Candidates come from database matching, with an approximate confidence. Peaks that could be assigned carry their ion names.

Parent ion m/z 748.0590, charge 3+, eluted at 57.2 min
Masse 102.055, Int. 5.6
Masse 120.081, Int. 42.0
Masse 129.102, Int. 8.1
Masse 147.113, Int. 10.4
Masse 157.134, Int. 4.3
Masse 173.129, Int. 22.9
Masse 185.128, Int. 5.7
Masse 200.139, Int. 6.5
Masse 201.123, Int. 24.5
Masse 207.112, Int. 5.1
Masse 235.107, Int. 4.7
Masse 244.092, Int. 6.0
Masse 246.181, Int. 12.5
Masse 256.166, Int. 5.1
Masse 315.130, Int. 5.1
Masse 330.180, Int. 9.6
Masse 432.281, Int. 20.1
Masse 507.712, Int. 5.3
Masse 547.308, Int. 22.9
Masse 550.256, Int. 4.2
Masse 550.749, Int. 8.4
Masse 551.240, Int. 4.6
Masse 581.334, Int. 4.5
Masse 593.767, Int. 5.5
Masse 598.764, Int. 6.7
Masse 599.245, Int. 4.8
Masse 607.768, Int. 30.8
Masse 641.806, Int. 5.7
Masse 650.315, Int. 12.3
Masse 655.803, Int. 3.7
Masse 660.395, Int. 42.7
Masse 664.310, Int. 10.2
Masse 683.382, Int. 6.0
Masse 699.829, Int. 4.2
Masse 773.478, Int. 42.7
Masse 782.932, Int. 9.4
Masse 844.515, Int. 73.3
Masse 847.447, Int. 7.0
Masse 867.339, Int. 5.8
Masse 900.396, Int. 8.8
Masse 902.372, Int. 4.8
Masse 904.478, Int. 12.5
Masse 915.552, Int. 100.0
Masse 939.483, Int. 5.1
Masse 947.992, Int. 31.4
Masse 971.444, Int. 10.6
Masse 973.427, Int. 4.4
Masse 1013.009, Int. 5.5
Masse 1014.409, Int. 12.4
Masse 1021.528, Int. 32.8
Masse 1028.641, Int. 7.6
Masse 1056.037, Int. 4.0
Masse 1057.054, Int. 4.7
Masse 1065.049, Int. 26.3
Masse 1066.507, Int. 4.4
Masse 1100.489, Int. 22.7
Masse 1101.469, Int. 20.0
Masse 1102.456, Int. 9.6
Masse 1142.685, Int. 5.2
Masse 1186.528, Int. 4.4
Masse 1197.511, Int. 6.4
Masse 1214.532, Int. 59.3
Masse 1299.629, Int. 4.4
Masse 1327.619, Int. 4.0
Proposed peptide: unknown
Measured neutral mass: 2241.155 Da

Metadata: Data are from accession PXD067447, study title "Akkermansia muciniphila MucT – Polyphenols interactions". In terms of species, the sample is from Akkermansia muciniphila ATCC BAA-835. Sample conditions: strain: MucT (ATCC BAA-835); material: cells; medium: basal medium; treatment: vehicle control; time: 12 h. Protein cleavage by trypsin. Spectra from Orbitrap Exploris 480, fragmentation method HCD.